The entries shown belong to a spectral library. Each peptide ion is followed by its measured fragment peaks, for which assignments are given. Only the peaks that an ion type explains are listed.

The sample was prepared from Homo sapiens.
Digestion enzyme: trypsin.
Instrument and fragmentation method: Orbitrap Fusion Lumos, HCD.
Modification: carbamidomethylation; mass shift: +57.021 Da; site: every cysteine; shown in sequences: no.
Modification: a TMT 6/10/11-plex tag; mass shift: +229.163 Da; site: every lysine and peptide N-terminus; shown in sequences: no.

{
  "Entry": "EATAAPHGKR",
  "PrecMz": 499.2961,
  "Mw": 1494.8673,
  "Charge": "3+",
  "mz": [110.071,175.118,230.170,295.202,359.213,412.261,430.250,493.292,493.624,531.296,533.821,569.341,572.370,574.339,602.335,661.379,673.373,806.484,823.510],
  "abundance": [2017,3599,10000,1175,1248,2139,1075,1800,4990,1696,1470,2926,2018,1370,5085,2508,6757,1724,1927],
  "annotation": ["imm. H","y1","whole tag","y3++","b1","y5++","b2","precursor-H2O+++","precursor-NH3+++","b3","y8++","y9++","y3-NH3","a4","b4","b9++","b5","y5-NH3","y5"]
}
Conf.: 0.99

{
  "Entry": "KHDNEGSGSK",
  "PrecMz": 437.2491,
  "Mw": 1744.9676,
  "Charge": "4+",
  "mz": [230.170,232.157,242.167,251.663,280.510,294.218,318.524,361.538,362.748,376.276,380.546,420.261,463.305,468.770,477.282,520.329,541.803,570.314,607.361,664.382],
  "abundance": [4844,1094,1192,1423,2106,1365,4412,1672,3923,9482,1281,10000,6406,1184,6709,7266,3105,4009,2639,1572],
  "annotation": ["whole tag","y2++","b2+++","y3-H2O++","b3+++","b1++","b4+++","b5+++","b2++","y1","b6+++","b3++","y2","b4-NH3++","b4++","y3","b5++","b6++","y4","y5"]
}
Conf.: 0.99

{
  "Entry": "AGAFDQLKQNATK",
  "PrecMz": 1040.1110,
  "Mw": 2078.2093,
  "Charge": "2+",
  "mz": [230.169,301.208,376.274,429.267,477.324,548.355,662.410,691.362,694.934,752.460,790.460,801.953,825.981,861.494,890.012,932.506,1031.105,1147.725,1388.850],
  "abundance": [10000,1466,3103,1805,1627,1686,1772,8244,6544,1322,2082,2361,1485,1977,3261,2179,3638,2192,2286],
  "annotation": ["whole tag","b1","y1","b3","y2","y3","y4","b5","y8++","y9++","y5","b11++","y10++","y11++","y12++","b7","precursor-H2O++","y6","y8"]
}
Conf.: 0.99